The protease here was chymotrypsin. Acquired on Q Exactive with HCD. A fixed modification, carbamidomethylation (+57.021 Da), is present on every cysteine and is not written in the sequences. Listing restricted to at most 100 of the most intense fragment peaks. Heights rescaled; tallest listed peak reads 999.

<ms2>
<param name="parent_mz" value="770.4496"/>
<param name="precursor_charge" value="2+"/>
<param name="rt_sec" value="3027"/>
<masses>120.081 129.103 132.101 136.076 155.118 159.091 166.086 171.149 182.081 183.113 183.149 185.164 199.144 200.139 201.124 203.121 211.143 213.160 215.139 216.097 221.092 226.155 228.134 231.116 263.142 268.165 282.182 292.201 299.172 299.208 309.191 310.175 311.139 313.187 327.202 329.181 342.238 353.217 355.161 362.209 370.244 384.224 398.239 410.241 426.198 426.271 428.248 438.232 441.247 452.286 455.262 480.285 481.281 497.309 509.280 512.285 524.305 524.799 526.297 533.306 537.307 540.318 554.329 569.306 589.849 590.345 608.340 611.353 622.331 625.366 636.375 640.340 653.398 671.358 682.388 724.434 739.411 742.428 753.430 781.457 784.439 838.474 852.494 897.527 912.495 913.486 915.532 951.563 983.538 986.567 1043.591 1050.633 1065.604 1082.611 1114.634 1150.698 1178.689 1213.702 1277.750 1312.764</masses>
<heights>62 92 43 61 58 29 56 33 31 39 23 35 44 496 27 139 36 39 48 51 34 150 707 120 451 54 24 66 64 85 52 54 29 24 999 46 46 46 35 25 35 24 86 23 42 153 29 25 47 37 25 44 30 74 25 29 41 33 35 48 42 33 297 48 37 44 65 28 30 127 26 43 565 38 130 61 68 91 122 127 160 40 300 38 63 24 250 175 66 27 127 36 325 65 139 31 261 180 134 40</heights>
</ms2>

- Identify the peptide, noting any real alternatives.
    NLVVAGAPKSQIVML 99%

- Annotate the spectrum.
  132.101: y1, 171.149: internal VV-CO, 185.164: internal LV-CO, 199.144: internal VV, 200.139: a2, 203.121: internal VM-CO, 213.160: internal LV, 216.097: internal SQ, 226.155: internal PK, 228.134: b2, 231.116: internal VM, 263.142: y2, 299.172: internal VAGA, 299.208: a3, 309.191: b3-H2O, 310.175: b3-NH3, 313.187: internal PKS, 327.202: b3, 329.181: internal SQI, 362.209: y3, 384.224: internal APKS, 426.271: b4, 428.248: internal SQIV, 441.247: internal PKSQ, 480.285: b5-NH3, 497.309: b5, 524.305: b11-H2O^2+, 533.306: b11^2+, 537.307: b6-NH3, 554.329: b6, 589.849: b12^2+, 590.345: b12^2+ M+1, 608.340: b7-NH3, 625.366: b7, 653.398: internal PKSQIV, 897.527: y8-H2O, 915.532: y8, 986.567: y9, 1043.591: y10, 1065.604: b11, 1114.634: y11, 1150.698: a12, 1178.689: b12, 1213.702: y12, 1277.750: b13, 1312.764: y13